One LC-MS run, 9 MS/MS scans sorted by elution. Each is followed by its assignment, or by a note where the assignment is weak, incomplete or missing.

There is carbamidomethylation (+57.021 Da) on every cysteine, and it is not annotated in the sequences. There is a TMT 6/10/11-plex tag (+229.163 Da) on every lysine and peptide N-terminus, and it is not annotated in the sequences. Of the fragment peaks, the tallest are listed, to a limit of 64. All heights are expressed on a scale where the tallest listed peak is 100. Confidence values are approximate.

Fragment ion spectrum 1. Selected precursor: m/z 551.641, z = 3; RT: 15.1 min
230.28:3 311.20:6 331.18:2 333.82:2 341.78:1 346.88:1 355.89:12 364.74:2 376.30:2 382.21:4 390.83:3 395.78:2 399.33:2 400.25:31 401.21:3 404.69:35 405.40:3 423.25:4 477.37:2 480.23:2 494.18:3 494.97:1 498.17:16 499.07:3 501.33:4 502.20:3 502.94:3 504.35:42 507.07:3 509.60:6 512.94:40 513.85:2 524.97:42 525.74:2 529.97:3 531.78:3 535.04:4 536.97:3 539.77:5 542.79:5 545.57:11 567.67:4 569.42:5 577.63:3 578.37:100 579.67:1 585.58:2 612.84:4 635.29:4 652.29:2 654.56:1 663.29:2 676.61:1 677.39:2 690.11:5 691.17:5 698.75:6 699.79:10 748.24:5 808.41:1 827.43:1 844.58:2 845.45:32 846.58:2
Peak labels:
376.30: y1 +K
635.29: y4 +GTT
845.45: y6 +PL
423.25: y6++
498.17: b2 +TS(+79.97)
404.69: b5++ +PGR
612.84: y10-H3PO4++
400.25: b2-H3PO4
355.89: b5-H3PO4++
539.77: b9-H3PO4++
578.37: y3 or y9++
545.57: precursor-H2O+++
401.21: b2-H3PO4 iso1
499.07: b2 iso1
846.58: y6 iso1
Potential peptides:
* TS(+79.97)PGRPLGTTK | 99%
PTMs: phosphorylation on S2
Protein's organism: Homo sapiens

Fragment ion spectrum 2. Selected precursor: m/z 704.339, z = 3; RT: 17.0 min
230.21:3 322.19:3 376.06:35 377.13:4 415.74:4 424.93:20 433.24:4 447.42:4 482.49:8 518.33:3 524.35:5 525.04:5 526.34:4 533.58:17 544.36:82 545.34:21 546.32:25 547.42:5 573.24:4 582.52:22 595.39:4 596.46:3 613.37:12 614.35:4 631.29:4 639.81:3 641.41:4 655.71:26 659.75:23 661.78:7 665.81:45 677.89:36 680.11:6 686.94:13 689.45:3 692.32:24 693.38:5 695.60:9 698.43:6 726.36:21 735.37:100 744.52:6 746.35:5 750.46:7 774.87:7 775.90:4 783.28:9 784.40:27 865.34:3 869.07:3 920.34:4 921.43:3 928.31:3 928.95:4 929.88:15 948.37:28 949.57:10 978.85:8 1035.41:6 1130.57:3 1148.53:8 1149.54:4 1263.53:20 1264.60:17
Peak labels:
447.42: y2 +AK
544.36: y3 +P
424.93: y5++ +HS(+79.97)
582.52: y8++ +SID
639.81: y9++ +D
783.28: y12++ +ISS
546.32: b4
746.35: b6 +IS
948.37: b8 +SD
1035.41: b9 +S
1148.53: b10 +I
1263.53: b11 +D
784.40: b13++ +HS(+79.97)
526.34: y3-H2O
613.37: y4-H3PO4
750.46: y5-H3PO4
433.24: y6-H3PO4++
533.58: y8-H3PO4++
677.89: y11-H3PO4++
641.41: b5-H2O
1130.57: b10-H2O
735.37: b13-H3PO4++
376.06: y1 or y5-H3PO4++
692.32: b12-H2O++ or b12-NH3++
545.34: y3 iso1
547.42: b4 iso1
614.35: y4-H3PO4 iso1
949.57: b8 iso1
1149.54: b10 iso1
1264.60: b11 iso1
Potential peptides:
* GSGDISSDSIDHS(+79.97)PAK | 99%
PTMs: phosphorylation on S13
Protein's organism: Homo sapiens

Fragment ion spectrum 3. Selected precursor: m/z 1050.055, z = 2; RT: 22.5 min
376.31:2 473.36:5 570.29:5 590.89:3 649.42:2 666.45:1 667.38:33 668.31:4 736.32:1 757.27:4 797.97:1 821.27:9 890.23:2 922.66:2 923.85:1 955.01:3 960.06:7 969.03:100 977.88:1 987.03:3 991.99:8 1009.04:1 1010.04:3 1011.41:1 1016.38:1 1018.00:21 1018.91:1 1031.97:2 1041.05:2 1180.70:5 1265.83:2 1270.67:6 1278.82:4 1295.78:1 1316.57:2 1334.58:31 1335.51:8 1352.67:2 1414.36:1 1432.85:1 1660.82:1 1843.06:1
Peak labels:
376.31: y1 +K
473.36: y2 +P
570.29: y3 +P
667.38: y4 +P
1278.82: y7 +SKS(+79.97)
821.27: b5
649.42: y4-H2O
736.32: y5-H3PO4
1180.70: y7-H3PO4
590.89: y7-H3PO4++
1295.78: y8-H3PO4
1334.58: b8-H3PO4
668.31: y4 iso1
1335.51: b8-H3PO4 iso1
Potential peptides:
* LSM(+15.99)EDSKS(+79.97)PPPK | 98%
PTMs: oxidation on M3 and phosphorylation on S8
Protein's organism: Homo sapiens

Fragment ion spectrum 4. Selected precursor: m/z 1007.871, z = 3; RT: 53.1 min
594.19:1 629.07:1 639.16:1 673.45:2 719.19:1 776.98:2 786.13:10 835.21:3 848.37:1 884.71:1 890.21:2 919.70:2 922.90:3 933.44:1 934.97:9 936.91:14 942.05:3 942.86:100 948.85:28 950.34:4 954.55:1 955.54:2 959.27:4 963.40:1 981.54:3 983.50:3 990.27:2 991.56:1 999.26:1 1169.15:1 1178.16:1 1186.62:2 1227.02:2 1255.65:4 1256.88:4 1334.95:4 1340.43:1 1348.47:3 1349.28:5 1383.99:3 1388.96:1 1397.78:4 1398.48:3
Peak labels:
919.70: y6
835.21: y10++
786.13: y10-H3PO4++
1255.65: b7-H3PO4
Potential peptides:
* IEVKEES(+79.97)PQS(+79.97)KAETELK | 85%
PTMs: phosphorylation on S7 and phosphorylation on S10
Protein's organism: Homo sapiens

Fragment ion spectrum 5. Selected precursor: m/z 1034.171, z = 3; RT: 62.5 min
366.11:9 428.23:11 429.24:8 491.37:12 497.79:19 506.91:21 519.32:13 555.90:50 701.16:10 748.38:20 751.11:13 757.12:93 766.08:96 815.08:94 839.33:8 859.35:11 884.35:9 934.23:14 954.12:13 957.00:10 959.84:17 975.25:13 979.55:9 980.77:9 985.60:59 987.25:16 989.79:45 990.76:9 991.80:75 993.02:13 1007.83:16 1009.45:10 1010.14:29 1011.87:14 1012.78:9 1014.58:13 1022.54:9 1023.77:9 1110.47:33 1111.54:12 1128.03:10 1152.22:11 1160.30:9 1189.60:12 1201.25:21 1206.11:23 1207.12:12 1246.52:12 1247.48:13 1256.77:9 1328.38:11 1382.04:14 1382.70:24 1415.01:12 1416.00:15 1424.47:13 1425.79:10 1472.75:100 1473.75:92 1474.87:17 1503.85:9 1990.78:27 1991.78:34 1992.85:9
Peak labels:
428.23: y3 +PRR
1110.47: y9
555.90: y9++
815.08: y15++
748.38: y21+++
859.35: b6
1189.60: b9 +GSW
1246.52: b10 +G
1472.75: b12 +PE
985.60: b8-H2O
987.25: b18-H2O++
1328.38: b24-H2O++
1415.01: b26-H3PO4++
766.08: y15-H3PO4++ or y14++
1111.54: y9 iso1
1473.75: b12 iso1
Potential peptides:
* ETIQGTGSWGPEPPGPGIPPAYSS(+79.97)PRR | 60%
* ETIQGTGSWGPEPPGPGIPPAY(+79.97)SSPRR | 20%
* ETIQGTGSWGPEPPGPGIPPAYS(+79.97)SPRR | 10%
The peaks do not settle the modification site.
Protein's organism: Homo sapiens

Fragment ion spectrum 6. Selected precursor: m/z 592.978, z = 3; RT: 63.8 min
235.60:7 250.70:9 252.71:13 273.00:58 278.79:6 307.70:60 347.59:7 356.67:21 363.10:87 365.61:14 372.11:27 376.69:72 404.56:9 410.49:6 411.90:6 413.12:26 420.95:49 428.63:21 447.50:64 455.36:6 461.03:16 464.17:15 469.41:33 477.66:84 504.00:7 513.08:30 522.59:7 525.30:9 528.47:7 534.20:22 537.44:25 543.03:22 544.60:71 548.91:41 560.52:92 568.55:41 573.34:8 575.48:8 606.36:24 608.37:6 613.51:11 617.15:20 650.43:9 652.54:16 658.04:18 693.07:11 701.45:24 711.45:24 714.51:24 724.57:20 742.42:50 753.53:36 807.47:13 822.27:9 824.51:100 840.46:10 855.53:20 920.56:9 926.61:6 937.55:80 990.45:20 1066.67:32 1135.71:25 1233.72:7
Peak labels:
544.60: y3 +APK
273.00: y3++
711.45: y4 +S(+79.97)
937.55: y6 +EP
469.41: y6++
278.79: b3++ +TQP
840.46: b6 +VQG
420.95: b6++
1066.67: b8 +EP
534.20: b8++
1233.72: b9 +S(+79.97)
701.45: b11++ +AP
455.36: y2-H2O
613.51: y4-H3PO4
920.56: y6-NH3
513.08: y8-H3PO4++
411.90: b6-H2O++
1135.71: b9-H3PO4
568.55: b9-H3PO4++
608.37: b9-H2O++
652.54: b11-H3PO4++
528.47: a3
560.52: precursor-H3PO4+++
Potential peptides:
* TQPVQGEPS(+79.97)APK | 30%
* T(+79.97)QPVQGEPSAPK | 10%
The peaks do not settle the modification site.

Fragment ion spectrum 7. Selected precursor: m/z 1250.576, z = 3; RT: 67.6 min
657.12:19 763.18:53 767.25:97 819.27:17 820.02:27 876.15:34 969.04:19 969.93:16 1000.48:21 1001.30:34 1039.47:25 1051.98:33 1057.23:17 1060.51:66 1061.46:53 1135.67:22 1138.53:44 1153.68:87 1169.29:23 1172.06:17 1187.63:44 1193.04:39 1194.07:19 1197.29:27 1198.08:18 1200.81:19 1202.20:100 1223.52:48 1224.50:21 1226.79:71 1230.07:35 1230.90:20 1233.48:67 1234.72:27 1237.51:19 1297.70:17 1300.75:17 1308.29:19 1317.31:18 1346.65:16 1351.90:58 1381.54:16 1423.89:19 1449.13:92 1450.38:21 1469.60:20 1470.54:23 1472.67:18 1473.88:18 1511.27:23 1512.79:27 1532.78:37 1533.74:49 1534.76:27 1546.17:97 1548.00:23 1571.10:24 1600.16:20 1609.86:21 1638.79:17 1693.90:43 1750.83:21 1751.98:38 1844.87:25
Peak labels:
1060.51: y7
1223.52: y8 +Y
1532.78: y11 +PPD
1000.48: y15++
1057.23: y16++ +I
1039.47: b7
1138.53: b8 +V
763.18: b11++ +EEQ
819.27: b12++ +I
1750.83: b13 +I
876.15: b13++
969.04: b15++ +GE
1844.87: y14-H3PO4
1193.04: y19-H3PO4++
1297.70: y20-H2O++
1638.79: b27-H3PO4++
1061.46: y7 iso1
1224.50: y8 iso1
Potential peptides:
* DIDHETVVEEQIIGENS(+79.97)PPDYSEYM(+15.99)TGK | 99%
PTMs: phosphorylation on S17 and oxidation on M25
Protein's organism: Homo sapiens

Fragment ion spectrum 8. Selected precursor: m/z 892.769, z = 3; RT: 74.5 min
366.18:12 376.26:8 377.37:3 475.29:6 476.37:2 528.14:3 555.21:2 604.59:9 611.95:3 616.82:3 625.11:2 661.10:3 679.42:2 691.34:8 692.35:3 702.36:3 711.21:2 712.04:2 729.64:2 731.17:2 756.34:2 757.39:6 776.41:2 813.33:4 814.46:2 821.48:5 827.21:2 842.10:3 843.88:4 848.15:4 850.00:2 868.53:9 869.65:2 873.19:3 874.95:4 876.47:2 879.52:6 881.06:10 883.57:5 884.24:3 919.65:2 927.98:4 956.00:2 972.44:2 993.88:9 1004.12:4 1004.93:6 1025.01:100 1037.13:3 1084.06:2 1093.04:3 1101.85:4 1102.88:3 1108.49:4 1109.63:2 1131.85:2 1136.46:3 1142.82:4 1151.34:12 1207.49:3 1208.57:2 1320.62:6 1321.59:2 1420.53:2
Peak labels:
376.26: y1 +K
475.29: y2 +V
691.34: y4 +SE
879.52: y6 +GM
1108.49: y8 +ND
883.57: y14++
366.18: b5++
1136.46: b8 +T(+79.97)PQ
1207.49: b9 +A
1320.62: b10 +L
927.98: b15++
993.88: b16++ +M
1037.13: b17++ +S
1151.34: b19++ +EV
813.33: b6-H3PO4
611.95: b10-H3PO4++
604.59: b9++ or y3
377.37: y1 iso1
476.37: y2 iso1
692.35: y4 iso1
814.46: b6-H3PO4 iso1
1208.57: b9 iso1
1321.59: b10 iso1
Potential peptides:
* DLGSQT(+79.97)PQALTFNDGMSEVK | 70%
* DLGS(+79.97)QTPQALTFNDGMSEVK | 25%
The peaks do not settle the modification site.
Protein's organism: Homo sapiens

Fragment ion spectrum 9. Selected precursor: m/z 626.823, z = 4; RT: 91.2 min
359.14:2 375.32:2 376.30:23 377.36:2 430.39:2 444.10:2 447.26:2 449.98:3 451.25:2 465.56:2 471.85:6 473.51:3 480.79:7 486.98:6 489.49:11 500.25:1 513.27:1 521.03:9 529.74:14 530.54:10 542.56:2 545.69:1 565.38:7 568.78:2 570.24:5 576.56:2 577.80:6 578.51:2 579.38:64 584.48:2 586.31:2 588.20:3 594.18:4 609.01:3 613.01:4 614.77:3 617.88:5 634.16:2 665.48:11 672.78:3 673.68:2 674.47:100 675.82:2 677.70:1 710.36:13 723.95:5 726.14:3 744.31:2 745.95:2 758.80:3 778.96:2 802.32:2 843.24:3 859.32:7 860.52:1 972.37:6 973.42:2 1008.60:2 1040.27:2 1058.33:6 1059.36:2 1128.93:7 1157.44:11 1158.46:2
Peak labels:
376.30: y1 +K
489.49: y2 +L
674.47: y10++
723.95: y11++ +V
843.24: b5
1058.33: b7 +SQ
529.74: b7++
1157.44: b8 +V
758.80: b11++ +PVY
1008.60: b16++
665.48: y10-H2O++
710.36: b4-H2O or b11-H3PO4++
377.36: y1 iso1
1059.36: b7 iso1
1158.46: b8 iso1
Potential peptides:
* SLS(+79.97)MDSQVPVYSPSIDLK | 75%
* SLSMDS(+79.97)QVPVYSPSIDLK | 15%
* S(+79.97)LSMDSQVPVYSPSIDLK | 5%
The peaks do not settle the modification site.
Protein's organism: Homo sapiens

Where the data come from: Sampled organism(s): Homo sapiens. Experimental condition: strain: HEK293T; material: cells; extract: phosphopeptide enrichment (Fe-NTA); fraction: 6. Cleaved with trypsin. How were the spectra acquired? On Orbitrap Fusion Lumos, using CID. The fragment scans are low resolution (about ±0.5 m/z).